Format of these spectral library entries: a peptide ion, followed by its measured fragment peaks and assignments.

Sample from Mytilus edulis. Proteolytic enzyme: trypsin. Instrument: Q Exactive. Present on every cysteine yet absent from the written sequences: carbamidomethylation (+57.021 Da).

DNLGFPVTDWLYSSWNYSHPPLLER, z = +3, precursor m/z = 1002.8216
724.434; 1000 y6+
230.077; 395 b2+
1748.835; 293 y14+
1585.778; 284 y13+
1230.602; 245 y20++
400.182; 228 b4+
1226.631; 212 y10+ iso1
948.530; 193 y8+
413.202; 192 int. PVTD
1059.544; 186
617.296; 167
1411.686; 163 y11+
855.483; 162
1225.623; 158 y10+
383.155; 142 b4-NH3+
861.496; 141 y7+
1412.725; 128
875.434; 126
1498.753; 125 y12+
1111.591; 124 y9+
343.161; 121 b3+
599.281; 119 int. PVTDW
1861.917; 110 y15+
1133.047; 110
742.394; 108
502.230; 103 int. VTDW
1339.696; 102
313.151; 101
332.124; 99
627.383; 99 y5+
571.291; 97
712.361; 96 int. PVTDWL
1736.770; 95
1024.493; 89 y16++
1098.563; 82
516.247; 81 int. TDWL
969.519; 78
1612.849; 78
403.162; 78 int. TDW
1172.618; 76
1082.522; 74
843.469; 73 y7-H2O+
730.383; 72
958.491; 71
600.272; 71
244.092; 71
1005.542; 66
1333.135; 43
793.389; 43 y13++
1283.658; 43
931.466; 42 y15++
1025.007; 40
310.140; 36
1339.189; 35
1209.600; 34
913.439; 34
1282.617; 33
959.480; 33
530.222; 32 b5-NH3+
242.150; 32
1711.805; 32
1222.101; 32 y20-NH3++
874.916; 31 y14++
503.248; 31
Reliability: 99%